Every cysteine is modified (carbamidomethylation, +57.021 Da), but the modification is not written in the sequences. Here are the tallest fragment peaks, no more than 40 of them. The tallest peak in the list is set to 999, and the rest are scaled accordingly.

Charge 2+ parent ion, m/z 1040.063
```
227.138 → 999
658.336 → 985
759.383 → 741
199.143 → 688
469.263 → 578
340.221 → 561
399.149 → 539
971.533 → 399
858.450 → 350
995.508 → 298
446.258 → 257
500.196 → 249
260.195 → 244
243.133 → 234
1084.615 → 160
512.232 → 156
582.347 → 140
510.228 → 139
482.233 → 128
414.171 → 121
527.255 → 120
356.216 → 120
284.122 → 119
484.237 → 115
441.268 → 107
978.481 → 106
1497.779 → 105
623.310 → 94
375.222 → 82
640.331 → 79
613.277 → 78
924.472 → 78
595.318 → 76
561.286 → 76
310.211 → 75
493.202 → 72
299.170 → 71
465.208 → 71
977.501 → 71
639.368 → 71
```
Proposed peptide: (+26)-SLLELGGNNAIIVTPDADIK (confidence 0.90)
PTMs: an acetaldehyde adduct on the N-terminus
Theoretical neutral mass: 2078.1259 Da
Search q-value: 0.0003
From protein: aldehyde dehydrogenase (NAD(+)) (Fjoh_1225, A5FKL2)
Location: 266-285
Measured neutral mass: 2078.111 Da
Residues whose order the peaks leave open: S1-L2, G7-N9, I19-K20
Ion assignments:
mz,ion
227.14,b2
658.34,y6
759.38,y7
199.14,a2
469.26,b4
340.22,b3
399.15,int PDAD
971.53,y9
858.45,y8
995.51,b10
446.26,y4
260.20,y2
243.13,int LE
1084.62,y10
512.23,int PDADI
582.35,b5
356.22,int LLE
284.12,int PDA
441.27,a4
978.48,b10-NH3
1497.78,y15
375.22,y3
640.33,y6-H2O
924.47,b9
561.29,y5
299.17,int NAI
977.50,b10-H2O
639.37,b6

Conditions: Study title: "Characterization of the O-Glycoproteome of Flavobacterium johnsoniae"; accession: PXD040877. Biological source: Flavobacterium johnsoniae UW101. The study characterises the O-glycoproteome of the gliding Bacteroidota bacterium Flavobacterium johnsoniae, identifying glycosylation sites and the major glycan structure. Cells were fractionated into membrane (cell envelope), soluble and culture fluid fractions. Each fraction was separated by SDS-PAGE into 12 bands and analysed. Experimental condition: strain: UW101; material: soluble fraction; extract: SDS-PAGE gel bands, trypsin digest. Cleavage enzyme: trypsin. What were the spectra measured on? Orbitrap Fusion Lumos.